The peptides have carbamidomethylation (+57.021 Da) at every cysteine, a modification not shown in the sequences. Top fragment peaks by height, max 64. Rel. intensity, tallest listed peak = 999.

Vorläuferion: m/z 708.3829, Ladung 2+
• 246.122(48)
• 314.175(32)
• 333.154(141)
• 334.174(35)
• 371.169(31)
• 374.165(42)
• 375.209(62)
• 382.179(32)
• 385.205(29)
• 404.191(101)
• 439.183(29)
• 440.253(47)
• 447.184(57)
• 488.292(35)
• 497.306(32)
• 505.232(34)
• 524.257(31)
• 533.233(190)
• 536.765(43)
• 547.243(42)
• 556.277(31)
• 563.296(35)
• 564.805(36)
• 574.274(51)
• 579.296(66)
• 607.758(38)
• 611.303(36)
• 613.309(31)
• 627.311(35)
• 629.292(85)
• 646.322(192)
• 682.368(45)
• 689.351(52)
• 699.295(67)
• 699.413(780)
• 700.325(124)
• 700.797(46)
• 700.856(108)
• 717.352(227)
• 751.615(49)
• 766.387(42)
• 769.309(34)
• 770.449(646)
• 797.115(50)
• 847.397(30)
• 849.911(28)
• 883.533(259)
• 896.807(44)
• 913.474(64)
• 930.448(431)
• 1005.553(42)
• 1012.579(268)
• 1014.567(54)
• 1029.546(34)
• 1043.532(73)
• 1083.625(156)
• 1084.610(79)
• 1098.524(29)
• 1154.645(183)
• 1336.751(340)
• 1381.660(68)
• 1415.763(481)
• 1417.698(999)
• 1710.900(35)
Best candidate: NFAAELAPK[+72.0211]NIR
Match confidence: 0.90
Elemental formula: C63H102N18O19
Calculated mass: 1414.7569 Da
Mass error: -4.0 ppm
Intensity explained: 51%
Backbone bonds with an ion: 6 of 11
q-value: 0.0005
Annotated peaks: 333.154 b3 | 385.205 internal AAEL | 404.191 b4 | 533.233 b5 | 556.277 b10-NH3 2+ | 629.292 b6-NH3 | 646.322 b6 | 699.413 y5 | 700.325 b7-NH3 | 717.352 b7 | 770.449 y6 | 883.533 y7 | 1012.579 y8 | 1083.625 y9 | 1154.645 y10 | 1415.763 prec

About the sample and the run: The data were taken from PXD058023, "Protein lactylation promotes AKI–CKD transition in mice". The sample material stems from Mus musculus. Experimental condition: material: kidney. The peptides result from digestion with trypsin. Instrument | timsTOF Pro. The peak lists were processed by MaxQuant, which moves fragments of known charge to their 1+ m/z.